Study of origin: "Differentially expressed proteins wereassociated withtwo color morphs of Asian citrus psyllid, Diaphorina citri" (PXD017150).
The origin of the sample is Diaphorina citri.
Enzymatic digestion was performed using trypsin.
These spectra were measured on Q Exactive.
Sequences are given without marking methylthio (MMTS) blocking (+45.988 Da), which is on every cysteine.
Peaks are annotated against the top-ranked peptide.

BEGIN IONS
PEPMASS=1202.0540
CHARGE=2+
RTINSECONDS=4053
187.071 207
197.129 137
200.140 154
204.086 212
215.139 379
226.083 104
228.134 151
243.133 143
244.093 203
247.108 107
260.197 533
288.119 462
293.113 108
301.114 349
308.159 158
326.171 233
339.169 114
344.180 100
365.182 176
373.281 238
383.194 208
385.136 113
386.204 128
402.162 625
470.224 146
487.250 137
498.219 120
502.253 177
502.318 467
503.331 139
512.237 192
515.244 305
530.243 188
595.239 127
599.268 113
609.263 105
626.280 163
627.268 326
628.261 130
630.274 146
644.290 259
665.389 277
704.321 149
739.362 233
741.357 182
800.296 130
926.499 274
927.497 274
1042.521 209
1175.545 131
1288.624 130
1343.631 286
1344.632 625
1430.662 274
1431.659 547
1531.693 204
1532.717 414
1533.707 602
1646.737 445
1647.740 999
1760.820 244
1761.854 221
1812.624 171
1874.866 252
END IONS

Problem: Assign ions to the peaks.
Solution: a2 at 215.14; b2 at 243.13; y2 at 260.20; int TGE at 288.12; int GEN at 301.11; b3-H2O at 326.17; b3 at 344.18; y3 at 373.28; b4-H2O at 383.19; int TGEN at 402.16; a5 at 502.25; y4 at 502.32; b5-H2O at 512.24; b5 at 530.24; b6-H2O at 626.28; b6-NH3 at 627.27; b6 at 644.29; y5 at 665.39; b7-H2O at 739.36; y7 at 926.50; y7 13C at 927.50; y11 at 1343.63; y12 at 1430.66; y13 at 1531.69; y14 at 1646.74

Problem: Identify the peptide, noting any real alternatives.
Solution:
#1 EITGENIDTSGNMDNFYEILK (0.99)

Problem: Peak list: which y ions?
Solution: y2, y3, y4, y5, y7, y11, y12, y13 and y14.

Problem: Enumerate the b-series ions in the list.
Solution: b2, b3, b5 and b6.

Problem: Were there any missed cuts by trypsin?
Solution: Count: 0.

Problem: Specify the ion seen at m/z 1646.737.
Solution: That's y14 at m/z 1646.737, in other words the last 14 residues (DTSGNMDNFYEILK), charge 1+.